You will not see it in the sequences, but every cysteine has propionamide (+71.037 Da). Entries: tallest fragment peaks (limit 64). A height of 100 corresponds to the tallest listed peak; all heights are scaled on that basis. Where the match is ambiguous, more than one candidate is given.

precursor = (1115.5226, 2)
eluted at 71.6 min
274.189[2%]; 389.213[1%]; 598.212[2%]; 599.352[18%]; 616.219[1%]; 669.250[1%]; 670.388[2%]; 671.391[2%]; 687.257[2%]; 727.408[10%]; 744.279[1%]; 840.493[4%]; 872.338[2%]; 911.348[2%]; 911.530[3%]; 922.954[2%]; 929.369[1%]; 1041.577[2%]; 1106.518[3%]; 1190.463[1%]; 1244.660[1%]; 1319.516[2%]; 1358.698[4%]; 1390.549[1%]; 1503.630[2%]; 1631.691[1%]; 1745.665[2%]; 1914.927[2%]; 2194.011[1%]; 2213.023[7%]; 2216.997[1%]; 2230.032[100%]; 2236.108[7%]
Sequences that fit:
1) EGEAGGDAGQGGGFEALGAPLDVR | 0.99
PTMs: none
Mass error: +0.4 ppm
Cleavages seen: 14 of 23
Taxon: Homo sapiens
Ion assignments:
274.189[2%] <y2>; 389.213[1%] <y3>; 598.212[2%] <b7-H2O>; 599.352[18%] <y5>; 616.219[1%] <b7>; 669.250[1%] <b8-H2O>; 670.388[2%] <y6>; 671.391[2%] <?>; 687.257[2%] <b8>; 727.408[10%] <y7>; 744.279[1%] <b9>; 840.493[4%] <y8>; 872.338[2%] <b10>; 911.348[2%] <b11-H2O>; 911.530[3%] <y9>; 922.954[2%] <?>; 929.369[1%] <?>; 1041.577[2%] <?>; 1106.518[3%] <parent-H2O²⁺>; 1190.463[1%] <b14>; 1244.660[1%] <y12>; 1319.516[2%] <b15>; 1358.698[4%] <y14>; 1390.549[1%] <b16>; 1503.630[2%] <b17>; 1631.691[1%] <b19>; 1745.665[2%] <?>; 1914.927[2%] <y21>; 2194.011[1%] <?>; 2213.023[7%] <?>; 2216.997[1%] <?>; 2230.032[100%] <parent>; 2236.108[7%] <?>

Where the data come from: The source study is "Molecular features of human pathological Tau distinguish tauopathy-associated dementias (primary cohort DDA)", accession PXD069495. Origin (species): Homo sapiens. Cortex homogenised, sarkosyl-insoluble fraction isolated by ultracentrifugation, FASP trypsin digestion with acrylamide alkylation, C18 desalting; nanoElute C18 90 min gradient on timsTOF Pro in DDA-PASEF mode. Enzymatic digestion was performed using trypsin. For these measurements the instrument was timsTOF Pro.